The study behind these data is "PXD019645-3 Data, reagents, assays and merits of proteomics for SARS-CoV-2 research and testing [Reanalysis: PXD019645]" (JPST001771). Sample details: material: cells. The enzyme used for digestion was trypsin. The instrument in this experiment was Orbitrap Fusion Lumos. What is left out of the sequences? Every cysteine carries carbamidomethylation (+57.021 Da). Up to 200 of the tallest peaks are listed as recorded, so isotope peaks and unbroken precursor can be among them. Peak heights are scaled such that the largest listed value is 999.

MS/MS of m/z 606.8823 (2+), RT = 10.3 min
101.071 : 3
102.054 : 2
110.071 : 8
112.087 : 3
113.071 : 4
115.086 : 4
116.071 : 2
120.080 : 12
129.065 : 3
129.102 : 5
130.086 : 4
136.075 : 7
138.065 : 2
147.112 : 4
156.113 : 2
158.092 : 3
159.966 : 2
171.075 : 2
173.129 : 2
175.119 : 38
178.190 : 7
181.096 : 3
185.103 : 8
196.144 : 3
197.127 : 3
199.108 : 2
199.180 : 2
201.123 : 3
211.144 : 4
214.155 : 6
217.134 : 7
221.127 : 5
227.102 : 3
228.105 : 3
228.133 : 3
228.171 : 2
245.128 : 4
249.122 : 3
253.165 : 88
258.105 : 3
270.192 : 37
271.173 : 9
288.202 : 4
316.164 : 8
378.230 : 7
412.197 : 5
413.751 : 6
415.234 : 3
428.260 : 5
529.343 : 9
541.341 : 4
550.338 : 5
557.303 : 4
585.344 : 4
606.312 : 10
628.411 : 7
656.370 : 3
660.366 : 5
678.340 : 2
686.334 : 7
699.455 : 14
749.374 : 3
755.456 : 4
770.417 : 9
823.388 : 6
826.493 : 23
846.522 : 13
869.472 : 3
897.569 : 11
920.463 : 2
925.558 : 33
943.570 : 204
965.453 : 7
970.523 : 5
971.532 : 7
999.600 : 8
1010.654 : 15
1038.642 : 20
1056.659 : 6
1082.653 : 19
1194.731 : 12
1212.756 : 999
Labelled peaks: 175.119 (y1); 288.202 (y2); 529.343 (y5); 628.411 (y6); 699.455 (y7); 846.522 (y8); 943.570 (y9); 550.338 (y10 2+); 270.192 (b2); 585.344 (b5); 755.456 (b7); 378.230 (b7 2+); 826.493 (b8); 413.751 (b8 2+); 925.558 (b9); 1038.642 (b10); 158.092 (y1-NH3); 271.173 (y2-NH3); 1082.653 (y10-NH3); 253.165 (b2-NH3); 897.569 (a9); 1010.654 (a10); 1212.756 (prec); 316.164 (internal PFA); 415.234 (internal PFAV); 557.303 (internal PFAVAA); 112.087 (immonium R-NH3); 120.080 (immonium F)
Leading candidate: IRPFAVAAVLR
Estimated confidence: near certain, 99%
Mods: none | Formula: C57H97N17O12 | Mass error: -0.2 ppm | Share of listed intensity explained: 87% | Cleavages seen: 10 of 10 | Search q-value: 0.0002 | Measured neutral mass: 1211.750 Da | Stretches of unproven order: none